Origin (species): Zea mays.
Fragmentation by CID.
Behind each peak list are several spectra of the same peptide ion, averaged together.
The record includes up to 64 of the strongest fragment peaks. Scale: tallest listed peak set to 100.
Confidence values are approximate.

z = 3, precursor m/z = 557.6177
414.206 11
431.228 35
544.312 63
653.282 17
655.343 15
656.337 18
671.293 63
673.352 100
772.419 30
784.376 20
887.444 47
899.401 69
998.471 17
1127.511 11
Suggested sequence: KYESYIDVEIQQR [0.99]
Mods: none; Elemental formula: C74H115N19O25; Matched intensity: 97%
Peak identities:
  414.206 y3-NH3
  431.228 y3
  544.312 y4
  653.282 b5-H2O
  655.343 y5-H2O
  671.293 b5
  673.352 y5
  772.419 y6
  784.376 b6
  887.444 y7
  899.401 b7
  998.471 b8
  1127.511 b9